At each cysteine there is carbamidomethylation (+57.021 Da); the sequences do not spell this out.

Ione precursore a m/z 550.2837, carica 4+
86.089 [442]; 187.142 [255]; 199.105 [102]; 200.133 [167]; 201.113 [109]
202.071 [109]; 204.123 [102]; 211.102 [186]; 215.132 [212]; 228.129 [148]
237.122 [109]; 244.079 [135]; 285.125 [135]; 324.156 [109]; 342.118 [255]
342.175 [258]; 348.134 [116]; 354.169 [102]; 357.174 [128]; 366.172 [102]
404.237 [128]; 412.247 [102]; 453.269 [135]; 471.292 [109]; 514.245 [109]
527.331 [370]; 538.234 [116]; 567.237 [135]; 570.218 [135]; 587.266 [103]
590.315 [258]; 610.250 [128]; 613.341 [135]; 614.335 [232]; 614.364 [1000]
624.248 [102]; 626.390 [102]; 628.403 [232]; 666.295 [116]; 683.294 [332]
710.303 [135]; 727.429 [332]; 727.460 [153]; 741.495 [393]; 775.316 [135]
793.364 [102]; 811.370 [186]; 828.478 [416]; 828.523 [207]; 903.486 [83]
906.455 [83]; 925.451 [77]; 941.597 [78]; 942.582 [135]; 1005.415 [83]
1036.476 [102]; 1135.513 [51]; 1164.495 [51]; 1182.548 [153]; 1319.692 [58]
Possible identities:
- VHEENTTIEELEALGESLGK [90%]
Formula: C93H152N24O37
Mass error: +13.9 ppm
Bonds covered: 6 of 19
From protein: Pre-mRNA-splicing factor 18 (PRPF18, Q99633)
Position in protein: 159-178
Observed mass: 2197.106 Da
Stretches of unproven order: V1-E3, E4-T6, I8-E10, E12-L14, G15-K20
Explained peaks:
590.315: y6
903.486: y9
366.172: b3
710.303: b6
811.370: b7
1182.548: b10
793.364: b7-H2O
1036.476: b9-NH3
1164.495: b10-H2O

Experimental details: The material is from Homo sapiens. Recorded for this sample: strain: induced pluripotent stem cell line 606A1, passage 46; material: cell lysate. The sample was digested using trypsin. Instrument for these spectra: TripleTOF 5600.